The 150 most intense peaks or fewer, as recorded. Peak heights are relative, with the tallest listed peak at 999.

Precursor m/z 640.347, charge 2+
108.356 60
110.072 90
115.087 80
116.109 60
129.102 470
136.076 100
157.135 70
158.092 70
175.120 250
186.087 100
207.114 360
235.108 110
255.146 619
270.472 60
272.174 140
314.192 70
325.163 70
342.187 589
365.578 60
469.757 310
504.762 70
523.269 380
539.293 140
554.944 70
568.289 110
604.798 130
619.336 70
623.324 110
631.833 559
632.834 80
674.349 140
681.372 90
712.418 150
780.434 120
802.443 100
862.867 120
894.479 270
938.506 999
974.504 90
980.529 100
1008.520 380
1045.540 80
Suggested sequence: GGARPELVNNPR
Probability: 0.99
Modifications: none; Calculated monoisotopic mass: 1278.6793 Da; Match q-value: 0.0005; Source protein: A-kinase anchor protein SPHKAP (Sphkap, Q6NSW3); Protein positions: 780-791; Organism: Mus musculus; Precursor neutral mass: 1278.679 Da
Fragment assignments: 158.092 is a3+, 175.120 is y1+, 186.087 is b3+, 255.146 is y2-NH3+, 272.174 is y2+, 314.192 is a4+, 325.163 is b4-NH3+, 342.187 is b4+, 469.757 is y8++, 504.762 is b10++, 539.293 is y9-NH3++, 568.289 is b6+, 631.833 is precursor-NH3++, 681.372 is b7+, 712.418 is y6+, 780.434 is b8+, 894.479 is b9+, 938.506 is y8+, 980.529 is a10+, 1008.520 is b10+

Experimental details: The sample was obtained from Mus musculus. Experimental condition: material: brain. Cleavage enzyme: trypsin. Instrument for these spectra: Q Exactive.